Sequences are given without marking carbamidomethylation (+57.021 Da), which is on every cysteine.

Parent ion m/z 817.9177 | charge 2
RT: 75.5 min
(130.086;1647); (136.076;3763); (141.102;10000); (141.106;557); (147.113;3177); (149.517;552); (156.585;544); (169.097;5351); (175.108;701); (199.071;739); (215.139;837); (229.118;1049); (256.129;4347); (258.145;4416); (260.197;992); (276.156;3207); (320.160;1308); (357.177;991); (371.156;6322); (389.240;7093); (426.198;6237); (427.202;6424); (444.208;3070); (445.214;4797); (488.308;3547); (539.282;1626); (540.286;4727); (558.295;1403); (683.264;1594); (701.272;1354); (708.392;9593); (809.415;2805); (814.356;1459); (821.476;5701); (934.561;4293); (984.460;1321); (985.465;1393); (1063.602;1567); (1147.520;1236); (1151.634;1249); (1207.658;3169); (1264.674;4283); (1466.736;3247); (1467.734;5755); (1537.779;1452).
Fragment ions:
  147.113 y(1) +K
  276.156 y(2) +E
  389.240 y(3) +L
  488.308 y(4) +V
  708.392 y(6) +GY
  821.476 y(7) +L
  934.561 y(8) +I
  1063.602 y(9) +E
  1207.658 y(11) +GS
  1264.674 y(12) +G
  1466.736 y(14) +SD
  1537.779 y(15) +A
  169.097 b(2) +PA
  256.129 b(3) +S
  371.156 b(4) +D
  701.272 b(8)
  814.356 b(9) +I
  984.460 b(11) +LG
  1147.520 b(12) +Y
  130.086 y(1)-NH3
  258.145 y(2)-H2O
  683.264 b(8)-H2O
  141.102 a(2)
  320.160 int. GYV
  136.076 imm Y
  985.465 b(11) isotope
  1467.734 y(14) isotope
Best candidate: PASDGGSEILGYVLEK, probability 99%
PTMs: none
Elemental formula: C72H115N17O26
Precursor error: +0.6 ppm
Explained intensity: 72%
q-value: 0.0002
Source protein: Titin (Ttn, A2ASS6)
Location: 24549-24564
Residues whose order the peaks leave open: G6-S7

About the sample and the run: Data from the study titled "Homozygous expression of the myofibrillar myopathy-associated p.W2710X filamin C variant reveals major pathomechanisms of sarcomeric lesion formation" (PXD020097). The analysed material came from Mus musculus. Sample details: material: soleus muscle fiber sarcoplasm, laser-microdissected; extract: tryptic digest. The proteins had been digested by trypsin. Acquired on Q Exactive.